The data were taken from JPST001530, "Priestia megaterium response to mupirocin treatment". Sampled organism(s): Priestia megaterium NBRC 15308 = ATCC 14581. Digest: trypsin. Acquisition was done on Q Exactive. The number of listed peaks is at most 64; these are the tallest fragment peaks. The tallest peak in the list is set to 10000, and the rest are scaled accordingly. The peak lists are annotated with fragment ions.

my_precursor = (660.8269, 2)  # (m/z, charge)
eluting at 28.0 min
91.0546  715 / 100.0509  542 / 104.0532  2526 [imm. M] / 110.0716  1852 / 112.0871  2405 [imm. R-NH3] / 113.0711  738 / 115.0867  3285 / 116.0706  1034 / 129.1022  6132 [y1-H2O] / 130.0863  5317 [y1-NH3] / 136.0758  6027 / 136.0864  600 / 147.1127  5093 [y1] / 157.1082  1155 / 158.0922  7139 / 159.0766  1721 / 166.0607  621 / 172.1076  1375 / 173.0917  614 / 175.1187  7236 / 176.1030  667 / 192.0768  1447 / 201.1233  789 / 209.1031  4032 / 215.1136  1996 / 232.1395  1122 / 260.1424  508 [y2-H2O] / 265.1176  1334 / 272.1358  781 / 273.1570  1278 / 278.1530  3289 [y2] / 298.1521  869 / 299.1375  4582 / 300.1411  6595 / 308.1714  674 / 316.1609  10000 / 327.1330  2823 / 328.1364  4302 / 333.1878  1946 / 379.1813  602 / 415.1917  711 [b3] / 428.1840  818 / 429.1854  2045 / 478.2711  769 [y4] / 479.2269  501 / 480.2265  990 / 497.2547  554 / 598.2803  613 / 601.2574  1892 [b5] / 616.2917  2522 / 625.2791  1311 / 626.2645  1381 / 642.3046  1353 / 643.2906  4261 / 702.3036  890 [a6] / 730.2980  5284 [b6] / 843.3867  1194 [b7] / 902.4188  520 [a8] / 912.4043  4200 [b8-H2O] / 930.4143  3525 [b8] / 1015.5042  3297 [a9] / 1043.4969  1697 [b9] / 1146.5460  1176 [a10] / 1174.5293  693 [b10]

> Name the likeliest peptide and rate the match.
REEGEEISLMK
Confidence: 99%

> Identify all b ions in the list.
b3, b5, b6, b7, b8, b9 and b10.

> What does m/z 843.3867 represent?
m/z 843.3867, ion b7, the first 7 residues (REEGEEI), charge 1+.

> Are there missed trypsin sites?
1: after R1.

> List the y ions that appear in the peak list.
y1, y2 and y4.